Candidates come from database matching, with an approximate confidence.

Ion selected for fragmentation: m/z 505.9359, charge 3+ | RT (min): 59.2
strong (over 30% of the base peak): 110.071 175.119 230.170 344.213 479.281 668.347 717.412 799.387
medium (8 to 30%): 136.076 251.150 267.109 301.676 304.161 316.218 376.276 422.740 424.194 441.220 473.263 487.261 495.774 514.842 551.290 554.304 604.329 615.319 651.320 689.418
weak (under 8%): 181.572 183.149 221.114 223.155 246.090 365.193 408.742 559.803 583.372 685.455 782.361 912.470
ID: [TMT6plex]-NYPIMNLHER (99%)
Modifications: a TMT 6/10/11-plex tag on the N-terminus; Formula: C64[13C]4H107N18[15N]O18S; Monoisotopic mass: 1514.7867 Da; Intensity explained: 81%; Backbone bonds with an ion: 8 of 9; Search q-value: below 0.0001; Order not fixed by the main ion series: Y2-P3
Matched peaks: 175.119 is y_1 | 304.161 is y_2 | 441.220 is y_3 | 221.114 is y_3(2+) | 554.304 is y_4 | 668.347 is y_5 | 799.387 is y_6 | 912.470 is y_7 | 344.213 is b_1 | 604.329 is b_3 | 717.412 is b_4 | 424.194 is y_3-NH3 | 651.320 is y_5-NH3 | 782.361 is y_6-NH3 | 316.218 is a_1 | 479.281 is a_2 | 689.418 is a_4 | 223.155 is internal LH-CO | 246.090 is internal MN | 251.150 is internal LH | 267.109 is internal HE | 365.193 is internal NLH | 110.071 is Imm-H | 136.076 is Imm-Y | 230.170 is whole tag

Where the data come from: The sample was sourced from Mus musculus. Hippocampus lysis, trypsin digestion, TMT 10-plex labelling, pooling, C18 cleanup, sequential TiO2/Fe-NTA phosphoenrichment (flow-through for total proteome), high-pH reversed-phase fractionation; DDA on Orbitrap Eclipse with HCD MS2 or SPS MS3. Recorded for this sample: strain: C57BL/6J background; material: hippocampus; time: postnatal day 20; extract: total proteome (phospho-enrichment flow-through), high-pH reversed-phase fraction; tmt mix: 5 control and 5 Ndr1/2 double knockout hippocampi; fraction: high-pH fraction 4. The proteins were cleaved with trypsin. Spectra were recorded on Orbitrap Eclipse using HCD fragmentation.